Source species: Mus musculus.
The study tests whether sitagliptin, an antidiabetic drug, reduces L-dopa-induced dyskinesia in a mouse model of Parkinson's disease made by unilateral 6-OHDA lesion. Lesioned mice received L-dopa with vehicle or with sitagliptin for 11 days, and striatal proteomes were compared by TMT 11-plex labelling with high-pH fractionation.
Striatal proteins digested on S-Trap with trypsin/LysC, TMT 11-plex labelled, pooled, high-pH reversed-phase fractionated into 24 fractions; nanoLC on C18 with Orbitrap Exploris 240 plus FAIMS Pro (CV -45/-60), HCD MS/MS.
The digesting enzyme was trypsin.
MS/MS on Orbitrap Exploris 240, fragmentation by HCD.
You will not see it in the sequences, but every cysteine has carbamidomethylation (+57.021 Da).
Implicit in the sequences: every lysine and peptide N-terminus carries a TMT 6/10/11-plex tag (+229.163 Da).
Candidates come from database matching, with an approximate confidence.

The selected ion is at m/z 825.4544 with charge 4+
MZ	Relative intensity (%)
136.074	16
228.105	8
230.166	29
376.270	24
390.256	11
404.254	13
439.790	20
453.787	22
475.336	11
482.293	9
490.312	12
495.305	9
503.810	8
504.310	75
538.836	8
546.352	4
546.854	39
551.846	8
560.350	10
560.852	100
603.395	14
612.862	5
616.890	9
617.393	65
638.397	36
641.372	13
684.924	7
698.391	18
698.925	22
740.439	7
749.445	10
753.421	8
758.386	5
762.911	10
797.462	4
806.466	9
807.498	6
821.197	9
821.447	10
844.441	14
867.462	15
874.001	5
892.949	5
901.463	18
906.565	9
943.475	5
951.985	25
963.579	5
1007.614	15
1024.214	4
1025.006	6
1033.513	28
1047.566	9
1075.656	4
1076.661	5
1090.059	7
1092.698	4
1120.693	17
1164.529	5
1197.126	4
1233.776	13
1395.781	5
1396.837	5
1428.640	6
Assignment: GKYVTLIYTNYENGKNDYVK
Match confidence: 0.99
PTMs: only the fixed ones
Elemental formula: C141[13C]16H244N30[15N]4O42
Calculated mass: 3297.8421 Da
Precursor mass error: -16.2 ppm
Matched intensity: 78%
Cleavages seen: 17 of 19
From protein: Glutathione S-transferase P 1 (Gstp1, P19157)
Protein's organism: Mus musculus
Precursor neutral mass: 3297.788 Da
Order taken from the database: G1-Y3
Fragment assignments:
- y1, 376.270
- y2, 475.336
- y3, 638.397
- y4, 753.421
- y5, 867.462
- y6^2, 612.862
- y7^2, 641.372
- y8, 1395.781
- y8^2, 698.391
- y9^2, 762.911
- y10^2, 844.441
- y11^2, 901.463
- y12^2, 951.985
- y13^2, 1033.513
- y14^2, 1090.059
- y16^2, 1197.126
- b3, 807.498
- b3^2, 404.254
- b4, 906.565
- b4^2, 453.787
- b5, 1007.614
- b5^2, 504.310
- b6, 1120.693
- b6^2, 560.852
- b7, 1233.776
- b7^2, 617.393
- b8, 1396.837
- b8^2, 698.925
- b9^2, 749.445
- b10^2, 806.466
- y11-NH3^2, 892.949
- y12-NH3^2, 943.475
- y13-NH3^2, 1025.006
- b5-H2O^2, 495.305
- b6-H2O^2, 551.846
- b9-H2O^2, 740.439
- b10-H2O^2, 797.462
- a6, 1092.698
- p-NH3^4, 821.197
- imm Y, 136.074
- intact tag, 230.166
- p-NH3^4 13C, 821.447